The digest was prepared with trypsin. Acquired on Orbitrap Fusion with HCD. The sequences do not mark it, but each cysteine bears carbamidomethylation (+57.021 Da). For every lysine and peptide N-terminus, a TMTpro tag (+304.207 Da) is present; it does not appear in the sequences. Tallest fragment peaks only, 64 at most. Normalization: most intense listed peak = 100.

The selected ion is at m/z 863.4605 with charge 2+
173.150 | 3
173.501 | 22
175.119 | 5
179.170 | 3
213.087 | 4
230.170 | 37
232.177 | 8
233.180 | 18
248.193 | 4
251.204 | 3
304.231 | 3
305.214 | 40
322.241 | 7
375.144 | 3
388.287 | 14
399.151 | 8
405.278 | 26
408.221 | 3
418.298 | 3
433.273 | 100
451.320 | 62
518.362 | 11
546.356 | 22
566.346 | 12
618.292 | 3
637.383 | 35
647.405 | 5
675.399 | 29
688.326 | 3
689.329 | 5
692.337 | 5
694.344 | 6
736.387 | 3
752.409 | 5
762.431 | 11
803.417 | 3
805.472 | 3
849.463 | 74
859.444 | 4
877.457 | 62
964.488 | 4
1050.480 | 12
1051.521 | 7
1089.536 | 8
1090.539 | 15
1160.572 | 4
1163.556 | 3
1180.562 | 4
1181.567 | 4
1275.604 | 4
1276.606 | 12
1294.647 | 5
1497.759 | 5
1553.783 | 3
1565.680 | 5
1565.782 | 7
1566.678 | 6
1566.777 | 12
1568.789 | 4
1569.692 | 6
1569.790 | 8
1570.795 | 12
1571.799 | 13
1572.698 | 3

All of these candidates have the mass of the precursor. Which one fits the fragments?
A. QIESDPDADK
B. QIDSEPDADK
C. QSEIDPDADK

Selected: A, QIESDPDADK. b and y ions matched to peaks: 16 for A, 12 for B and 12 for C.

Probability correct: 99%
Explained peaks: {"int(DP)": 213.087, "cleaved tag": 305.214, "int(DPDA)": 399.151, "a1": 405.278, "b1": 433.273, "y1": 451.320, "a2": 518.362, "b2": 546.356, "y2": 566.346, "y3": 637.383, "a3": 647.405, "b3": 675.399, "y4": 752.409, "b4": 762.431, "y5": 849.463, "b5-H2O": 859.444, "b5": 877.457, "y6": 964.488, "y7": 1051.521, "b7": 1089.536, "b8": 1160.572, "y8": 1180.562, "y8 isotope": 1181.567, "b9": 1275.604}